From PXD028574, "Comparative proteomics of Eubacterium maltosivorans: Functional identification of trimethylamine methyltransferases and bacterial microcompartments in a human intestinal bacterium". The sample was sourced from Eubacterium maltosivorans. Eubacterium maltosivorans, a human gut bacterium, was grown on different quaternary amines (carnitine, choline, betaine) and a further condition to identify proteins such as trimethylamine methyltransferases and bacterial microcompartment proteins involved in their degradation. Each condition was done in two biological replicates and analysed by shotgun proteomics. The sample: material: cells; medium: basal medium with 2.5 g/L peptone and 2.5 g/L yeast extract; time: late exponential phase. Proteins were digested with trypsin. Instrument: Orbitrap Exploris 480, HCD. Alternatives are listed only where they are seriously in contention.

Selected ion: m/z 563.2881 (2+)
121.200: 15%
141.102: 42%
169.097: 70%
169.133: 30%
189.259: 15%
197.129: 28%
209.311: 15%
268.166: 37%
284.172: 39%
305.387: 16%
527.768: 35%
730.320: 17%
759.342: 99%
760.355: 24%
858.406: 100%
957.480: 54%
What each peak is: 284.17 -> y2 +HK, 759.34 -> y7, 858.41 -> y8 +V, 957.48 -> y9 +V, 527.77 -> y10^2+ +P, 169.10 -> b2 +AP, 268.17 -> b3 +V, 141.10 -> a2, 169.13 -> internal PV-CO, 197.13 -> internal PV
Candidate: APVVGTGMEHK
Confidence in the match: 0.99
Modified residues: none | Share of listed intensity explained: 84% | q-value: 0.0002 | Taxon: Eubacterium maltosivorans | Measured neutral mass: 1124.562 Da